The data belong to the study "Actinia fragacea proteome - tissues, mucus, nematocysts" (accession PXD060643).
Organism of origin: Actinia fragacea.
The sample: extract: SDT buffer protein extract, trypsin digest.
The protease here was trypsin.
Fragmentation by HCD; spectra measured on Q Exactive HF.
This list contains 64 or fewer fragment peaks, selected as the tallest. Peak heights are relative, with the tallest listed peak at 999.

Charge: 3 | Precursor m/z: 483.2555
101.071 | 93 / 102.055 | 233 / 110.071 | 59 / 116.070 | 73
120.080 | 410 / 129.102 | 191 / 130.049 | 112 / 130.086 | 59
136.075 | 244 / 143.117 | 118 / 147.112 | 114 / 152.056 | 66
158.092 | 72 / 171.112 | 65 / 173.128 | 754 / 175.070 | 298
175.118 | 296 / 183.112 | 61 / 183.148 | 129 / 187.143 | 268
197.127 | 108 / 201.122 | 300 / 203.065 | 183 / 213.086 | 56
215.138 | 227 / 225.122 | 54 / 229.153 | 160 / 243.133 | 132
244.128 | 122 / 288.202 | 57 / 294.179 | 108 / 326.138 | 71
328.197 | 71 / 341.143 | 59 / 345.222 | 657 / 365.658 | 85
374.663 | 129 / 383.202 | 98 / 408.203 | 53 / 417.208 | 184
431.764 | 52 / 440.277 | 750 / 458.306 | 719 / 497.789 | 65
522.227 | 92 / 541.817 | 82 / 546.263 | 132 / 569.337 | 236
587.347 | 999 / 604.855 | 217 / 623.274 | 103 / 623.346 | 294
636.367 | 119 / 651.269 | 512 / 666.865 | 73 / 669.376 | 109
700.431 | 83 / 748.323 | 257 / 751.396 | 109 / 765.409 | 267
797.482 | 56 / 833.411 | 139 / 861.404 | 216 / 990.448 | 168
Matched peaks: [(175.118, "y1 +R"), (288.202, "y2 +I"), (345.222, "y3 +G"), (458.306, "y4 +L"), (587.347, "y5 +E"), (294.179, "y5++"), (700.431, "y6 +I"), (797.482, "y7 +P"), (541.817, "y9++ +RE"), (623.346, "y10++ +Y"), (666.865, "y11++ +S"), (203.065, "b2 +DS"), (522.227, "b4 +YR"), (651.269, "b5 +E"), (326.138, "b5++"), (748.323, "b6 +P"), (374.663, "b6++"), (861.404, "b7 +I"), (990.448, "b8 +E"), (158.092, "y1-NH3"), (328.197, "y3-NH3"), (569.337, "y5-H2O"), (365.658, "b6-H2O++"), (175.070, "a2"), (623.274, "a5"), (833.411, "a7"), (143.117, "internal LG-CO"), (171.112, "internal LG"), (215.138, "internal IE-CO"), (225.122, "internal IE-H2O"), (243.133, "internal IE"), (383.202, "internal REP"), (546.263, "internal YREP"), (102.055, "immonium E"), (136.075, "immonium Y")]
Suggested sequence: DSYREPIELGIR
Conf.: 0.99
PTMs: none | Theoretical neutral mass: 1446.7467 Da | Precursor mass error: -1.4 ppm | Cleavages seen: 11 of 11 | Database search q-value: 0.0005 | Protein match: Sperm-associated antigen 8-like (LOC116306643, A0A6P8J3J4) | Position in protein: 65-76 | Measured neutral mass: 1446.745 Da | Order taken from the database: none